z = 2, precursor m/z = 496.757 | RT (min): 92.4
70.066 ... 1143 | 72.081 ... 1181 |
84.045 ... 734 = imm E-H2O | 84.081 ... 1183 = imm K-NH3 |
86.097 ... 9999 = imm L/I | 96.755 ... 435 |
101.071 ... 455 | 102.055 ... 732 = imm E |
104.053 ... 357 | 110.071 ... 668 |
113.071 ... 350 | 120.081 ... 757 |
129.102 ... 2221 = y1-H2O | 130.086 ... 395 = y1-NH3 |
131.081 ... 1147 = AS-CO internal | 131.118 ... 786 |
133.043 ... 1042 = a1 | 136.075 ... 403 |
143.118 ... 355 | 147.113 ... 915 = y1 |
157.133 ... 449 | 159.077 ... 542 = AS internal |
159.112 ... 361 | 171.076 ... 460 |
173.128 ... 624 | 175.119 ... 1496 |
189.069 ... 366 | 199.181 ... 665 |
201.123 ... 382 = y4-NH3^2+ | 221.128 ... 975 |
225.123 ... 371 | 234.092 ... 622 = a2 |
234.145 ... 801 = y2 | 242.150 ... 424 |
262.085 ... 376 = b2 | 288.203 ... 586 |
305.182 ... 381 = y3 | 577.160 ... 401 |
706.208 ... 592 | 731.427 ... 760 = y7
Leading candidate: C[Carbamidomethyl]TALELASK - very strong, 99%
PTMs: carbamidomethylation on C1; Formula: C41H73N11O15S; Cleavages seen: 4 of 8

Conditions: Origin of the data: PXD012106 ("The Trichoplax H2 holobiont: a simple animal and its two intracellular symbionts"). Source organism: Trichoplax sp. H2. The sample: material: whole animals. The digest was prepared with trypsin. The spectra come from Q Exactive, and fragmentation was by HCD.